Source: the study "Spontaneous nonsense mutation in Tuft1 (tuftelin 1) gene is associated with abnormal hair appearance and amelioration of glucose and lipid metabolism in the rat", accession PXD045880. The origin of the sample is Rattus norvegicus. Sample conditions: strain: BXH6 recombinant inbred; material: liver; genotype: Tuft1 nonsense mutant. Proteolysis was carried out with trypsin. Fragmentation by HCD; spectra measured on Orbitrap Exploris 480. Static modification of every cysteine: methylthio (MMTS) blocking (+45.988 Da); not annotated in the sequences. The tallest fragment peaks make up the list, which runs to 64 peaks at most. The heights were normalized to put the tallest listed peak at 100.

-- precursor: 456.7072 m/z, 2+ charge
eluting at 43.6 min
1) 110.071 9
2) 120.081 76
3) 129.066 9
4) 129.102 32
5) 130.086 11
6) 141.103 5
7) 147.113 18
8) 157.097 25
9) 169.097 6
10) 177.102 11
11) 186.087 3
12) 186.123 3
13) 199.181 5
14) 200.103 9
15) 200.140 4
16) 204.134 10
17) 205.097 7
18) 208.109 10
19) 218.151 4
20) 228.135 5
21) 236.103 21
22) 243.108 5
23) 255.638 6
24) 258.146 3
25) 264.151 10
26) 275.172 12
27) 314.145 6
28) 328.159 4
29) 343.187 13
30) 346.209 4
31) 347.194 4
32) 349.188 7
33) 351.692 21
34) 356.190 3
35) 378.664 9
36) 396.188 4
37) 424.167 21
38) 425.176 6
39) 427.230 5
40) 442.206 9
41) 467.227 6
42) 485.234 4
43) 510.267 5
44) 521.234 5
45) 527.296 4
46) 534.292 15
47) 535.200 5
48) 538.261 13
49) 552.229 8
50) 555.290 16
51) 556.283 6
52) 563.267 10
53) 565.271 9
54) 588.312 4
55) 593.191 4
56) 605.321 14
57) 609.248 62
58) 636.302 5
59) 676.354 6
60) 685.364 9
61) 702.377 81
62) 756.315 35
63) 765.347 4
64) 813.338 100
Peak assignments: 813.338 [y8], 120.081 [imm(F)], 609.248 [y6], 756.315 [y7], 129.102 [a2], 157.097 [b2], 424.167 [y4], 147.113 [y1], 275.172 [y3], 130.086 [y1-NH3], 177.102 [int. GF-CO], 204.134 [y2], 378.664 [y7 2+], 552.229 [y5], 205.097 [int. GF], 535.200 [y5-NH3], 186.123 [y2-H2O], 258.146 [y3-NH3], 186.087 [int. GQ]
Assignment: VGFGQCAGK
Match probability: 99%
Modified residues: only the fixed ones
Chemical formula: C38H61N11O11S2
Error: +0.6 ppm
Organism: Rattus norvegicus
Residues whose order the peaks leave open: none
Further peaks fit a co-eluting peptide: GAAQNIIPASTGAAK, 3+, precursor 457.25. Ions: 129.066 [b2], 200.103 [b3], 218.151 [y2], 328.159 [b4], 346.209 [y4], 442.206 [b5], 534.292 [y6], 555.290 [b6], 605.321 [y7], 702.377 [y8]